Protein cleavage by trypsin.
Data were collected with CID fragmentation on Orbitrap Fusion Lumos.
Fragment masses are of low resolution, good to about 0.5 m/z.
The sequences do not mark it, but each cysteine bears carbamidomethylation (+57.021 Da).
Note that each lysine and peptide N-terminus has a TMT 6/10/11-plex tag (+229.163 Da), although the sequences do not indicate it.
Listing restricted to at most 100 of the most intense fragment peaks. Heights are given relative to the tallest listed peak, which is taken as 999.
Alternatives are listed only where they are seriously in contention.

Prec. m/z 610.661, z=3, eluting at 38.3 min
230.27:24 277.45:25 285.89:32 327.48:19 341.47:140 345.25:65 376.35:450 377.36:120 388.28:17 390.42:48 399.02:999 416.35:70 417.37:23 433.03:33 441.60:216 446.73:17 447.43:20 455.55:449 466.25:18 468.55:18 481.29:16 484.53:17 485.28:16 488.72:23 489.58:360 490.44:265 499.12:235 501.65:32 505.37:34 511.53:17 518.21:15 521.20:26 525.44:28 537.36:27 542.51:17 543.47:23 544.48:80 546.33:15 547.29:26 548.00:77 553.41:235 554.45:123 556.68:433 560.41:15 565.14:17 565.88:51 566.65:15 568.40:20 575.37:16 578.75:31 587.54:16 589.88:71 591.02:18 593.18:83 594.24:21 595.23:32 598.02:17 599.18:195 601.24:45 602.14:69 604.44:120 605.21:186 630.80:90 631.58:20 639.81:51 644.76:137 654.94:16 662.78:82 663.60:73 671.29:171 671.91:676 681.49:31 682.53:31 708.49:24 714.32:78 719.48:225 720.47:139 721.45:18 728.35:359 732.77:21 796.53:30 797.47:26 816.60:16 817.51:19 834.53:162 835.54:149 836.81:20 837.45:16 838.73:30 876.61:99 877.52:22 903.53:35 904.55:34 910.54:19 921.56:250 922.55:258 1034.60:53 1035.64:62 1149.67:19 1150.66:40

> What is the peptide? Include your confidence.
SVHQDLSDDDIK 99%

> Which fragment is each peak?
341.47: b4++
376.35: y1+
377.36: y1+ isotope
399.02: b5++
416.35: b2+
417.37: b2+ isotope
455.55: b6++
489.58: y2+
499.12: b7++
525.44: a3+
553.41: b3+
556.68: b8++
604.44: y3+
671.29: b10++
681.49: b4+
719.48: y4+
796.53: b5+
834.53: y5+
903.53: y6-H2O+
921.56: y6+
1034.60: y7+
1149.67: y8+